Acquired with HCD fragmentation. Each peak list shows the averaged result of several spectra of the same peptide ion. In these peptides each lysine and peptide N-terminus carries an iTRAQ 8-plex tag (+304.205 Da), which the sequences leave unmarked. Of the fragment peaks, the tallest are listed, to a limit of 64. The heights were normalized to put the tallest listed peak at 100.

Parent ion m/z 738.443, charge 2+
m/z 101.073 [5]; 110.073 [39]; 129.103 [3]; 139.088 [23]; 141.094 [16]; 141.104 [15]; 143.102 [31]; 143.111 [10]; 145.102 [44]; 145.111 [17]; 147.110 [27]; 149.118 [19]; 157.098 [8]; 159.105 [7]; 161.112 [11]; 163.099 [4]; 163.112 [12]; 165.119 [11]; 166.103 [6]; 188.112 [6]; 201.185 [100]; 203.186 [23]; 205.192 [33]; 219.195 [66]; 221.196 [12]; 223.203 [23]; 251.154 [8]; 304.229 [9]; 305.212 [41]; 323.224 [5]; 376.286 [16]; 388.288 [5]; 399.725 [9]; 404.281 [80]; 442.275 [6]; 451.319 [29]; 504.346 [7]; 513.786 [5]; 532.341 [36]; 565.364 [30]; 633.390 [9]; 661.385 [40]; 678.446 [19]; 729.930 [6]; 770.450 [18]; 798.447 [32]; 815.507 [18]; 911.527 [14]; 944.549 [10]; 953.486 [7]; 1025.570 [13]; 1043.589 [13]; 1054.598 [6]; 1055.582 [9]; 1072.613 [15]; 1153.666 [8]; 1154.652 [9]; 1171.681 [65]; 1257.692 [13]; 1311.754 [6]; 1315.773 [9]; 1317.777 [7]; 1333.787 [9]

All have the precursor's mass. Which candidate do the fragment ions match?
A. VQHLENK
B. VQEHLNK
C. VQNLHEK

Candidate B. Matched fragment ions of the b and y series: 8 for A, 13 for B and 6 for C.

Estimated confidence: 0.99
Ions assigned: 101.07 immonium Q, 110.07 immonium H, 305.21 whole tag, 376.29 a1, 399.73 b4++, 404.28 b1, 451.32 y1, 504.35 a2, 532.34 b2, 565.36 y2, 633.39 a3, 661.39 b3, 678.45 y3, 729.93 parent-NH3++, 770.45 a4, 798.45 b4, 815.51 y4, 911.53 b5, 944.55 y5, 1025.57 b6, 1054.60 y6-H2O, 1055.58 y6-NH3, 1072.61 y6